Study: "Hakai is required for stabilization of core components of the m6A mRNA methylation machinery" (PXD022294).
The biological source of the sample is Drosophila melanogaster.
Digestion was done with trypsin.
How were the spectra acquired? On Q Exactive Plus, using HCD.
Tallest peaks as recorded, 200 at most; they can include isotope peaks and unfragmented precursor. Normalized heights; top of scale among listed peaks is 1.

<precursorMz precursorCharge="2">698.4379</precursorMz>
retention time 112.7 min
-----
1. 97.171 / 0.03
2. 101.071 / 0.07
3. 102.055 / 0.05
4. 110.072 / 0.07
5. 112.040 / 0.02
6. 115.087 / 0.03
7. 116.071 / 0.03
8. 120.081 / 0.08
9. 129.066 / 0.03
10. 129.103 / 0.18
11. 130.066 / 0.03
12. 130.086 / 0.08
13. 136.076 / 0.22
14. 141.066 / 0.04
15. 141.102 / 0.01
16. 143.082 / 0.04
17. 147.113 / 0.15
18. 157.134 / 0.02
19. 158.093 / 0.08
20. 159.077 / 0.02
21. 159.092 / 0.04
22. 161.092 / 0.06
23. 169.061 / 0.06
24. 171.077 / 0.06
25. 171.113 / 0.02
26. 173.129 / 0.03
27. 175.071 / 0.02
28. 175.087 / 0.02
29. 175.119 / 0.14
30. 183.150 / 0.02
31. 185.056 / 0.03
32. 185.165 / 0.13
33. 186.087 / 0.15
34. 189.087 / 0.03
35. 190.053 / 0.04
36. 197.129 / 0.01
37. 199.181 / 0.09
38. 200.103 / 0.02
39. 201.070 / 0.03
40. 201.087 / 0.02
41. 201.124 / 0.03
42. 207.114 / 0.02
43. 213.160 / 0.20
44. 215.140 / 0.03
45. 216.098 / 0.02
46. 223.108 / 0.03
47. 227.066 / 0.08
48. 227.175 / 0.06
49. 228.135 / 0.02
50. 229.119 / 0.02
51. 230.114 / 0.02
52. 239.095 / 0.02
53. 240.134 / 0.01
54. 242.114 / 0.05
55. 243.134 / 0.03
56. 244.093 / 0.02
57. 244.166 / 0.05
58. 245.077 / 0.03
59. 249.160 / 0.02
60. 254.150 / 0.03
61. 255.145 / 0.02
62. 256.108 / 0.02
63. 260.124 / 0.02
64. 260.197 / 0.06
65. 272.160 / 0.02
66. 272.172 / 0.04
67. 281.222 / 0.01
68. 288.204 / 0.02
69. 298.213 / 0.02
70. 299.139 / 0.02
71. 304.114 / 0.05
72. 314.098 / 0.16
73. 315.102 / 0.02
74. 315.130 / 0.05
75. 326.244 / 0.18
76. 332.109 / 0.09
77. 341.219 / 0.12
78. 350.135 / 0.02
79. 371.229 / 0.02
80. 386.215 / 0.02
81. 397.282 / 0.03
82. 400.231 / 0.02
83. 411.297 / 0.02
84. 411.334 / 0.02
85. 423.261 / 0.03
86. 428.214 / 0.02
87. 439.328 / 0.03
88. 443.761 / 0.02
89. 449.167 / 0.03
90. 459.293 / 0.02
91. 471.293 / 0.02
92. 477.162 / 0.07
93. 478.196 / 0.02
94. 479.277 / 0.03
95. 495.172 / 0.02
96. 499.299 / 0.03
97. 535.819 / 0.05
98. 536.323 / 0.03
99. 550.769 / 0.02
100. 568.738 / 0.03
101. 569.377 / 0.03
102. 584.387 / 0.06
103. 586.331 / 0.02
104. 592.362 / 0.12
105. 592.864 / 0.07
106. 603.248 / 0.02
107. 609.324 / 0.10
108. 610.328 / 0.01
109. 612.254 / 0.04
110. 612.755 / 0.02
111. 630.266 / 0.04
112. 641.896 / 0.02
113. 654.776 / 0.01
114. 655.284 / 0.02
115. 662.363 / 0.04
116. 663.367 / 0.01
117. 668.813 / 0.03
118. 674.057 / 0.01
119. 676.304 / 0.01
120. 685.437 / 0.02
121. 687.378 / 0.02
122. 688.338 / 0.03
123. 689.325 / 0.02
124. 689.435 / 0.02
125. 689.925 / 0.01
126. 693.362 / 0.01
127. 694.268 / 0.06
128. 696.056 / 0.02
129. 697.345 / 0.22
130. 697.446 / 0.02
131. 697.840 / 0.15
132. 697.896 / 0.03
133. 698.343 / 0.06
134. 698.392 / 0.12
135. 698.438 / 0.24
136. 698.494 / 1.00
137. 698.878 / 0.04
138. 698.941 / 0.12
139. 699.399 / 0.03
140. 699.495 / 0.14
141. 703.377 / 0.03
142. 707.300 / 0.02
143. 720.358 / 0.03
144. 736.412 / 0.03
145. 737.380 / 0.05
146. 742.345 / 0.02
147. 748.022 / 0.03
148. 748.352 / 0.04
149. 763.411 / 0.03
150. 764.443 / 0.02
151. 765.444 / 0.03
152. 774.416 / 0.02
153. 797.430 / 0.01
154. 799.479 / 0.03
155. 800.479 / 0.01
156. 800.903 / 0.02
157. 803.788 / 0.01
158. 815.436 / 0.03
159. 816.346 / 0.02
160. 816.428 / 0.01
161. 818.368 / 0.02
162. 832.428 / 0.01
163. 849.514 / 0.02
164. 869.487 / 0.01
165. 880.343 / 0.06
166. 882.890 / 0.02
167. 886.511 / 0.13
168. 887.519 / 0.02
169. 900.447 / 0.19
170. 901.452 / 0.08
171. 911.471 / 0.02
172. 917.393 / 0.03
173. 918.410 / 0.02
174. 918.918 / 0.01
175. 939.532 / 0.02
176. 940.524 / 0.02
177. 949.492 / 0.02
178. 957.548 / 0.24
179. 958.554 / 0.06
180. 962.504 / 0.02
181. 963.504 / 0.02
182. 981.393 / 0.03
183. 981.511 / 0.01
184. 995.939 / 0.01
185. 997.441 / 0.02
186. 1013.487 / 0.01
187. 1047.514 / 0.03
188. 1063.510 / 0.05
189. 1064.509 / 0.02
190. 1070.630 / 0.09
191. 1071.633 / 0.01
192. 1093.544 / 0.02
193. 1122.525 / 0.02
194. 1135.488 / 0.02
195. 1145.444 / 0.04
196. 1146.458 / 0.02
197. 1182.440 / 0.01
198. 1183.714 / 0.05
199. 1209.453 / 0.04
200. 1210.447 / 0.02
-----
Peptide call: LVLIASNTPALRK (high, 99%)
Modifications: none; Elemental formula: C63H114N18O17; Calculated mass: 1394.8609 Da; Precursor error: +0.2 ppm; Cleavages seen: 9 of 12; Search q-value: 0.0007; Order not shown by the fragments: P9-R12
Matched peaks:
129.103	y_1-H2O
130.086	y_1-NH3
147.113	y_1
185.165	a_2
213.160	b_2
254.150	int(IAS-H2O)
272.160	int(IAS)
298.213	int(LIA)
326.244	b_3
397.282	int(VLIA)
411.334	a_4
439.328	b_4
443.761	y_8++
479.277	y_9++
535.819	y_10++
536.323	y_10++ isotope
584.387	y_5
592.362	y_11++
592.864	y_11++ isotope
641.896	y_12++
685.437	y_6
689.435	parent-H2O++
689.925	parent-NH3++
698.438	parent++
698.941	parent++ isotope
799.479	y_7
800.479	y_7 isotope
869.487	y_8-NH3
886.511	y_8
887.519	y_8 isotope
939.532	y_9-H2O
940.524	y_9-NH3
957.548	y_9
958.554	y_9 isotope
1070.630	y_10
1071.633	y_10 isotope
1183.714	y_11